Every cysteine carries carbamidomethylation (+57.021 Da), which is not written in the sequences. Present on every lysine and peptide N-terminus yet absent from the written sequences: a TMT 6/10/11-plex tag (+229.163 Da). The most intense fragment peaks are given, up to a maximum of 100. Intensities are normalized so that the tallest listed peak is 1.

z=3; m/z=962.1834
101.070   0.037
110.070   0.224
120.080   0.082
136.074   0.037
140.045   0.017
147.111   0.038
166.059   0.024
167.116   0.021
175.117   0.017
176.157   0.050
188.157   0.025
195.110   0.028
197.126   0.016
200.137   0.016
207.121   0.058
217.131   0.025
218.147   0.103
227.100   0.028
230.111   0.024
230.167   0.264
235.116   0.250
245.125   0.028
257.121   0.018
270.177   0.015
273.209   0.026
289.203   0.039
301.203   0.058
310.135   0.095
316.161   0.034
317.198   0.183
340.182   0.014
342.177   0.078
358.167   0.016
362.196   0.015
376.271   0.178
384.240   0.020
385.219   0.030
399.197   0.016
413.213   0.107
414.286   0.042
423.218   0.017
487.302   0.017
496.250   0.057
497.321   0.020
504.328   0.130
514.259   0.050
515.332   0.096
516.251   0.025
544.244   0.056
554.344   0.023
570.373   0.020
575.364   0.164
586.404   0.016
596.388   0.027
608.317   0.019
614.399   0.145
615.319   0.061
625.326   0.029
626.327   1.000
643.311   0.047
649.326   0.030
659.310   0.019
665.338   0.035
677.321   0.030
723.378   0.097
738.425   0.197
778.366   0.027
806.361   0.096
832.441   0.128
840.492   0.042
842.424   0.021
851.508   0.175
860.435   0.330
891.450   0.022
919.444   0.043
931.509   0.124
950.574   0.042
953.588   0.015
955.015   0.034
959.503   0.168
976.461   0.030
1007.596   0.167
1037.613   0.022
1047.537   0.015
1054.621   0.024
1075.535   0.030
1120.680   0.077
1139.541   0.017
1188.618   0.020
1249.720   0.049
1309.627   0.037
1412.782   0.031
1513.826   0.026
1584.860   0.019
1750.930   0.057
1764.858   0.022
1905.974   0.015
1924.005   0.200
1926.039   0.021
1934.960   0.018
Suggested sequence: SPPDPHVPPFATYELGVLYAQK
Probability correct: 99%
Modifications: only the fixed ones
Elemental formula: C131[13C]8H208N28[15N]2O36
Monoisotopic mass: 2883.5577 Da
Precursor error: -10.1 ppm
Intensity explained: 72%
Backbone bonds with an ion: 17 of 21
From protein: Tetratricopeptide repeat protein 39C (NEMVEDRAFT_v1g120193, A7SJ47)
Matched peaks:
376.27 y1
504.33 y2
575.36 y3
738.43 y4
851.51 y5
950.57 y6
1007.60 y7
1120.68 y8
1249.72 y9
1412.78 y10
1513.83 y11
1584.86 y12
1926.04 y15
317.20 b1
626.33 b4
723.38 b5
860.44 b6
959.50 b7
1764.86 b14
1934.96 b16
487.30 y2-NH3
955.02 y15-NH3 2+
608.32 b4-H2O
842.42 b6-H2O
289.20 a1
832.44 a6
931.51 a7
167.12 internal PP-CO
195.11 internal PP
197.13 internal VP
207.12 internal PH-CO
217.13 internal PF-CO
235.12 internal PH
245.13 internal PF
270.18 internal LGV
310.14 internal PPD
316.16 internal PFA
342.18 internal PPF
413.21 internal PPFA
514.26 internal PPFAT
544.24 internal PPDPH
643.31 internal PPDPHV
677.32 internal PPFATY
101.07 imm. Q
110.07 imm. H
120.08 imm. F
136.07 imm. Y
230.17 whole tag

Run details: In terms of species, the sample is from Nematostella vectensis. Experimental condition: material: decellularized mesoglea (extracellular matrix). The digestion used trypsin. Spectra from Q Exactive.